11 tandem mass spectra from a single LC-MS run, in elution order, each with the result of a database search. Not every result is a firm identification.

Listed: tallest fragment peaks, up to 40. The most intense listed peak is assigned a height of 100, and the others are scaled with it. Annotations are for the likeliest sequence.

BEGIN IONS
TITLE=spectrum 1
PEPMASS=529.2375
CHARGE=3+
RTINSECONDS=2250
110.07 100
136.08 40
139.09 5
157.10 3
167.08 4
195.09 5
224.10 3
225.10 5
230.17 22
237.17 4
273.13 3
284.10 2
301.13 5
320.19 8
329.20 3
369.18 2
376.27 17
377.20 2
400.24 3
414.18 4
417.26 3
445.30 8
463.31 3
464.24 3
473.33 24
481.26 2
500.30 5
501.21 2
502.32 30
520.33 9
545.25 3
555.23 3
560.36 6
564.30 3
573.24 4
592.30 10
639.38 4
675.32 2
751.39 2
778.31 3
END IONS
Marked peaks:
376.27  y1
369.18  y4++
414.18  b3
501.21  b4
778.31  b7
445.30  y2-H3PO4
502.32  y3-H3PO4
639.38  y4-H3PO4
320.19  y4-H3PO4++
195.09  HG internal
225.10  HS internal
273.13  YH-CO internal
301.13  YH internal
110.07  immonium H
136.08  immonium Y
230.17  tag ion
Peptide: [Acetyl]-AYHSGYGAHGS[Phospho]K[TMT6plex], probability 0.98
Monoisotopic mass: 1584.6925 Da; Bonds covered: 5 of 11; Observed mass: 1584.691 Da

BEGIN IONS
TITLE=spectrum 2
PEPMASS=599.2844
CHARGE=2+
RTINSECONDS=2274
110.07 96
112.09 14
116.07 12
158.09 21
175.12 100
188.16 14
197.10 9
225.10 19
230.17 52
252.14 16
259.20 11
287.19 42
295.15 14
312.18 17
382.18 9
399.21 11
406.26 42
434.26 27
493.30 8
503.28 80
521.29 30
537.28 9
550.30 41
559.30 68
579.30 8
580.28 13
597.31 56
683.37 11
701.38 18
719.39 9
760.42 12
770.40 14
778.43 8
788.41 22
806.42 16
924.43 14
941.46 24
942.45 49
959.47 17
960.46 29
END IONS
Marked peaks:
175.12  y1
312.18  y2
597.31  y5
287.19  b1
158.09  y1-NH3
295.15  y2-NH3
579.30  y5-H2O
580.28  y5-NH3
503.28  b3-H3PO4
788.41  b6-H3PO4
259.20  a1
550.30  prec-H3PO4++
110.07  immonium H
112.09  immonium R-NH3
230.17  tag ion
Peptide: [TMT6plex]-GS[Phospho]FGEVHR, probability 0.95
Monoisotopic mass: 1196.5542 Da; Bonds covered: 4 of 7; Observed mass: 1196.554 Da

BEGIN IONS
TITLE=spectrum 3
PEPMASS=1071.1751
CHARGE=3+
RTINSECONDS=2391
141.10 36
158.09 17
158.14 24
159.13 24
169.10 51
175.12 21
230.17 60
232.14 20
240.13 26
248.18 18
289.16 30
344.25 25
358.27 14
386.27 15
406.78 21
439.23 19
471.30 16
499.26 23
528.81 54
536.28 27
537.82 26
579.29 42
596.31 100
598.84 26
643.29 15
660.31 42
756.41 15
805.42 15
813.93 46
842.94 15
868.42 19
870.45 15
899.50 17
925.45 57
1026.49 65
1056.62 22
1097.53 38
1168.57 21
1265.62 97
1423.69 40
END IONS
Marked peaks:
175.12  y1
232.14  y2
660.31  y6
386.27  b1
158.09  y1-NH3
499.26  y5-CH4SO
596.31  y6-CH4SO
643.29  y6-NH3
868.42  y9-CH4SO
925.45  y10-CH4SO
1026.49  y11-CH4SO
1097.53  y12-CH4SO
1168.57  y13-CH4SO
1265.62  y14-CH4SO
1423.69  y16-CH4SO
406.78  b3-H3PO4++
471.30  b4-H3PO4++
1056.62  b5-H3PO4
528.81  b5-H3PO4++
756.41  b10-H3PO4++
813.93  b11-H3PO4++
358.27  a1
240.13  PAA internal
230.17  tag ion
Peptide: [TMT6plex]-RK[TMT6plex]S[Phospho]EDGTPAEDGTPAATGGSQPPSM[Oxidation]GR, probability 0.90
Monoisotopic mass: 3210.5018 Da; Bonds covered: 4 of 26; Observed mass: 3210.503 Da

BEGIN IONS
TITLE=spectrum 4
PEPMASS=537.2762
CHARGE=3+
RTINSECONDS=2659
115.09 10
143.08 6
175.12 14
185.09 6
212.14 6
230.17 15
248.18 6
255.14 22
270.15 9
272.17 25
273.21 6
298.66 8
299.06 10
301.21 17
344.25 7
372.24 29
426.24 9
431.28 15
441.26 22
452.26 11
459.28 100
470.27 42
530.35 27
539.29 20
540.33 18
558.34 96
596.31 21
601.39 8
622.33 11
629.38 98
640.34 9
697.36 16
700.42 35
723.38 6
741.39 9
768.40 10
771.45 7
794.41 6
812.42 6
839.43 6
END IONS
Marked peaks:
175.12  y1
272.17  y2
470.27  y4
301.21  b1
372.24  b2
459.28  b3
558.34  b4
629.38  b5
700.42  b6
771.45  b7
255.14  y2-NH3
452.26  y4-H2O
539.29  y5-H3PO4
270.15  y5-H3PO4++
640.34  y6-H3PO4
741.39  y7-H3PO4
812.42  y8-H3PO4
441.26  b3-H2O
540.33  b4-H2O
273.21  a1
344.25  a2
431.28  a3
530.35  a4
601.39  a5
115.09  AA-CO internal
143.08  AA internal
230.17  tag ion
Peptide: [TMT6plex]-AASVAAATTS[Phospho]PTPR, probability 0.98
Monoisotopic mass: 1608.8075 Da; Bonds covered: 10 of 13; Observed mass: 1608.807 Da

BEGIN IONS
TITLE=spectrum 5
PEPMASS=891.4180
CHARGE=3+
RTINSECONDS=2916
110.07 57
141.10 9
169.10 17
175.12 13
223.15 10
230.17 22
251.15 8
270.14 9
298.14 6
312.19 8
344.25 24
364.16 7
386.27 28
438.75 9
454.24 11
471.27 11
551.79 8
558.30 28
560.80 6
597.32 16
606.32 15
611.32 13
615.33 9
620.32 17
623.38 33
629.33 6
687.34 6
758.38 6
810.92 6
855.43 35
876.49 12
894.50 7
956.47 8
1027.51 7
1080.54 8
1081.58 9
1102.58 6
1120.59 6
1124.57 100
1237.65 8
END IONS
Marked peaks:
175.12  y1
471.27  y4
558.30  y5
687.34  y6
758.38  y7
855.43  y8
956.47  y9
1027.51  y10
1124.57  y11
1237.65  y12
386.27  b1
454.24  y4-NH3
623.38  b4-H3PO4
312.19  b4-H3PO4++
141.10  PA-CO internal
169.10  PA internal
223.15  HL-CO internal
251.15  HL internal
270.14  PAT internal
298.14  PAE internal
364.16  PEH internal
110.07  immonium H
230.17  tag ion
Peptide: [TMT6plex]-RPAS[Phospho]PSS[Phospho]PEHLPATPAESPAQR, probability 0.65; else [TMT6plex]-RPAS[Phospho]PS[Phospho]SPEHLPATPAESPAQR, probability 0.30
The peaks do not settle the modification site.
Observed mass: 2671.232 Da

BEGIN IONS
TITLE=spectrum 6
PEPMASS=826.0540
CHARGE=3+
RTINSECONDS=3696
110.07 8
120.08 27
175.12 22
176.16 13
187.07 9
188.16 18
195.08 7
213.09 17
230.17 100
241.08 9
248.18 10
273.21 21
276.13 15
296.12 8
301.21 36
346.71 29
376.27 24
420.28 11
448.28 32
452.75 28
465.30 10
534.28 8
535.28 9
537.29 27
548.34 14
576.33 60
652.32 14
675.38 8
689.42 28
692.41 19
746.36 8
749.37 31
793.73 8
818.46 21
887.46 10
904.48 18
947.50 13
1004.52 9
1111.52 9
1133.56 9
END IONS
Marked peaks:
376.27  y1
120.08  immonium F
230.17  tag ion
Peptide: [TMT6plex]-RAFQLEEGEET[Phospho]EPDC[Carbamidomethyl]K[TMT6plex], probability 0.60; else [TMT6plex]-MSRGTRESAC[Carbamidomethyl]C[Carbamidomethyl]MLTSWASR, probability 0.15
Different peptides fit this precursor.
Observed mass: 2475.140 Da

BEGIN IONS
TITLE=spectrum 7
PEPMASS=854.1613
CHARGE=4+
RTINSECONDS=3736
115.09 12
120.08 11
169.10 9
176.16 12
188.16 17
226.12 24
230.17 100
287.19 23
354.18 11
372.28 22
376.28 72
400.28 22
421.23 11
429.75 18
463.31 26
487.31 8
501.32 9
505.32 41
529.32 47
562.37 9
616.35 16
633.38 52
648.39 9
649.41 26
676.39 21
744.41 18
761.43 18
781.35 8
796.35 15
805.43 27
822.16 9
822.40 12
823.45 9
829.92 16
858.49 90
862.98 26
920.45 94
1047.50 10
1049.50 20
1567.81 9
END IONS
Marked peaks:
376.28  y1
505.32  y2
633.38  y3
761.43  y4
858.49  y5
429.75  y5++
862.98  y13++
287.19  b1
400.28  b2
529.32  b3
676.39  b4
805.43  b5
920.45  b6
1049.50  b7
487.31  y2-H2O
616.35  y3-NH3
744.41  y4-NH3
421.23  y5-NH3++
796.35  b12-H3PO4++
372.28  a2
501.32  a3
648.39  a4
169.10  PA internal
226.12  QP internal
354.18  QPQ internal
120.08  immonium F
230.17  tag ion
Peptide: [TMT6plex]-GIEFEDESS[Phospho]DRDARPALETQPQQEK[TMT6plex], probability 0.55; else [TMT6plex]-GIEFEDES[Phospho]SDRDARPALETQPQQEK[TMT6plex], probability 0.40
The peaks do not settle the modification site.
Observed mass: 3412.616 Da

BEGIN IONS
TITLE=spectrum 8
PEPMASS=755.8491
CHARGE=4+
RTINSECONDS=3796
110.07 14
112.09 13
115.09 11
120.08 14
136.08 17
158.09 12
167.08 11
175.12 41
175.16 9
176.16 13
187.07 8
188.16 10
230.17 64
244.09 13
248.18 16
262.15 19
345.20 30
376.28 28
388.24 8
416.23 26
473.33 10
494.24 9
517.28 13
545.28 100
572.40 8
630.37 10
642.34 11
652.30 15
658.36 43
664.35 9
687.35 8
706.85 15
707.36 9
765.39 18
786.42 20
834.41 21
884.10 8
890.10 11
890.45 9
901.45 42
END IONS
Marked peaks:
175.12  y1
262.15  y2
345.20  b1
416.23  b2
545.28  b3
658.36  b4
786.42  b5
901.45  b6
664.35  b13+++
158.09  y1-NH3
494.24  y4-H3PO4
652.30  y6-H3PO4
765.39  y7-H3PO4
388.24  a2
517.28  a3
630.37  a4
244.09  QD internal
112.09  immonium R-NH3
120.08  immonium F
136.08  immonium Y
230.17  tag ion
Peptide: [TMT6plex]-DAELQDQEFGK[TMT6plex]RDS[Phospho]LGTYS[Phospho]SR, probability 0.80; else [TMT6plex]-DAELQDQEFGK[TMT6plex]RDS[Phospho]LGTYSS[Phospho]R, probability 0.15; else [TMT6plex]-DAELQDQEFGK[TMT6plex]RDS[Phospho]LGT[Phospho]YSSR, probability 0.05
The peaks do not settle the modification site.
Observed mass: 3019.367 Da

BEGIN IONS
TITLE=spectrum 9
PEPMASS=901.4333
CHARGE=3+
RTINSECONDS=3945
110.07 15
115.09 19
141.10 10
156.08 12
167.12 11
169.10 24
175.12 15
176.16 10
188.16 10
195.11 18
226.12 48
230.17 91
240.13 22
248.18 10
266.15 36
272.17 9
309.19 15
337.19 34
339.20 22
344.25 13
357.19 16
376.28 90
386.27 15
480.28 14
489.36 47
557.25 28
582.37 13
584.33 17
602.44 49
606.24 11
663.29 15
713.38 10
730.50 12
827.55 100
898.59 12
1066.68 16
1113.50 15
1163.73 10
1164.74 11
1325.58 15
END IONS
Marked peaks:
376.28  y1
489.36  y2
602.44  y3
730.50  y4
827.55  y5
898.59  y6
1066.68  y8
1163.73  y9
582.37  y9++
386.27  b1
584.33  b3-H3PO4
713.38  b4-H3PO4
357.19  b4-H3PO4++
606.24  b8-H3PO4++
141.10  PA-CO internal
167.12  PP-CO internal
169.10  PA internal
195.11  PP internal
226.12  PQ internal
240.13  PAA internal
266.15  PPA internal
337.19  PPAA internal
339.20  PQL internal
230.17  tag ion
1164.74  y9 isotope
Peptide: [TMT6plex]-RES[Phospho]ESES[Phospho]DETPPAAPQLIK[TMT6plex], probability 0.55; else [TMT6plex]-RES[Phospho]ES[Phospho]ESDETPPAAPQLIK[TMT6plex], probability 0.35
The peaks do not settle the modification site.
Observed mass: 2701.278 Da

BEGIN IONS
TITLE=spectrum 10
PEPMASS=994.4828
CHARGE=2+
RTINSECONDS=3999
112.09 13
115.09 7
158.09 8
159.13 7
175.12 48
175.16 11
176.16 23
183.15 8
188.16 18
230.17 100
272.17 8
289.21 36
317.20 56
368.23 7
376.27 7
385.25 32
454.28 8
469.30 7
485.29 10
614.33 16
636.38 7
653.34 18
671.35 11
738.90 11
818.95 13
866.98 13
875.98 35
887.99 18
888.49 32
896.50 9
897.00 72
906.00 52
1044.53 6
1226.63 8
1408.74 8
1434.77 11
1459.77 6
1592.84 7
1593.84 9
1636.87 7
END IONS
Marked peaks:
175.12  y1
385.25  y3
317.20  b1
485.29  b3
614.33  b4
671.35  b5
158.09  y1-NH3
368.23  y3-NH3
454.28  y4-H3PO4
653.34  b5-H2O
289.21  a1
112.09  immonium R-NH3
230.17  tag ion
Peptide: [TMT6plex]-SPAEGS[Phospho]ERLSLS[Phospho]PLR, probability 0.65; else [TMT6plex]-SPAEGSERLS[Phospho]LS[Phospho]PLR, probability 0.20
The peaks do not settle the modification site.
Observed mass: 1986.951 Da

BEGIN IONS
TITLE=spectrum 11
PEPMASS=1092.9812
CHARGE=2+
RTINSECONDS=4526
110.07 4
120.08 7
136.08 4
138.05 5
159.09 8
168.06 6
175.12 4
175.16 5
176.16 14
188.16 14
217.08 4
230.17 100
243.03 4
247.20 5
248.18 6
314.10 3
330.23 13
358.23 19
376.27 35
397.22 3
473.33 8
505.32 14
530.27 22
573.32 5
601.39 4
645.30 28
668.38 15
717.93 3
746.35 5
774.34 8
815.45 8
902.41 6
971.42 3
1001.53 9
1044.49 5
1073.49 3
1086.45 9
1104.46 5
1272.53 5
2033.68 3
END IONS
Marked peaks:
376.27  y1
505.32  y2
668.38  y3
815.45  y4
1001.53  y5
358.23  b1
530.27  b3
645.30  b4
774.34  b5
902.41  b6
971.42  b7-H3PO4
1086.45  b8-H3PO4
1272.53  b9-H3PO4
330.23  a1
746.35  a5
120.08  immonium F
136.08  immonium Y
159.09  immonium W
230.17  tag ion
Peptide: [TMT6plex]-QGDDEQS[Phospho]DWFYEK[TMT6plex], probability 0.99
Monoisotopic mass: 2183.9454 Da; Bonds covered: 10 of 12; Observed mass: 2183.948 Da

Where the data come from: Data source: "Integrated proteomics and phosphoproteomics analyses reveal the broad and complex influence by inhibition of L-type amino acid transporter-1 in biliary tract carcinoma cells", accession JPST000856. The specimen is from Homo sapiens. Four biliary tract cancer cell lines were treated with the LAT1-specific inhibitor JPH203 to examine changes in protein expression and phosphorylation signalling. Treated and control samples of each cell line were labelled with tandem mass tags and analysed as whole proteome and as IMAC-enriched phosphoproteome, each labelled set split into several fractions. Sample conditions: strain: KKU-100; material: biliary tract cancer cells; extract: IMAC phosphopeptide enrichment. The digestion used trypsin. Run on Q Exactive.